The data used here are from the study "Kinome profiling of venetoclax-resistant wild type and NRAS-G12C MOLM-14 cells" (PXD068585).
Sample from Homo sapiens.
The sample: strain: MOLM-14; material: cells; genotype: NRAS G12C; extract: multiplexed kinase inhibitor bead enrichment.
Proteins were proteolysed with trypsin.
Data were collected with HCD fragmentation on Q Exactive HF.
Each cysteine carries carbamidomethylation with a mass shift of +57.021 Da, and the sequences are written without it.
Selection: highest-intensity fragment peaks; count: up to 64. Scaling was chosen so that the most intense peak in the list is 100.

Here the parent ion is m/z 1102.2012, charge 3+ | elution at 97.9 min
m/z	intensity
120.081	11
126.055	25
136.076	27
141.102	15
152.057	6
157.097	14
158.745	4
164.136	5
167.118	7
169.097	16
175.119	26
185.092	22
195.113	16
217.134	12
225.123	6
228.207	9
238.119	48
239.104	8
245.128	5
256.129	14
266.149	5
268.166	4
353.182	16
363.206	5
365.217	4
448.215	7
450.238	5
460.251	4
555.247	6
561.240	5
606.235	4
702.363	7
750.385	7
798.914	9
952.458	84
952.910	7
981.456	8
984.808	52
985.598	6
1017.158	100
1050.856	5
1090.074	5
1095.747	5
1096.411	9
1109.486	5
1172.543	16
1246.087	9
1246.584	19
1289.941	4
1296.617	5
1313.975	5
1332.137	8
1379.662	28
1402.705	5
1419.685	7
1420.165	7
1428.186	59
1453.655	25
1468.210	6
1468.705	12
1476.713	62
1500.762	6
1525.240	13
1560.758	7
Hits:
1) SPAPPPPAVFPAARPEPGDGLSSPAGGSYETGDR 90%
PTMs: none
Monoisotopic mass: 3303.5796 Da
Error: +0.6 ppm
Share of listed intensity explained: 67%
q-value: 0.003
Protein match: Myocyte-specific enhancer factor 2D (MEF2D, Q14814)
Protein positions: 450-483
Precursor neutral mass: 3303.582 Da
Order not fixed by the main ion series: S1-P2, P7-V9, P11-D19, G20-S23, P24-E30, T31-D33
Assigned peaks:
175.12 → y1
448.22 → y4
1109.49 → y11
555.25 → y11++
1453.66 → y15
1172.54 → y24++
1246.09 → y25++
1379.66 → y28++
1428.19 → y29++
1476.71 → y30++
1525.24 → y31++
1017.16 → y31+++
1560.76 → y32++
185.09 → b2
256.13 → b3
353.18 → b4
450.24 → b5
1468.21 → y30-NH3++
238.12 → b3-H2O
157.10 → a2
141.10 → int(PA-CO)
167.12 → int(PP-CO)
169.10 → int(PA)
195.11 → int(PP)
217.13 → int(FP-CO)
245.13 → int(FP)
266.15 → int(PAP)
268.17 → int(PAV)
363.21 → int(PAPP)
365.22 → int(PPAV)
120.08 → Imm-F
136.08 → Imm-Y
1246.58 → y25++ iso1
1468.71 → y30-NH3++ iso1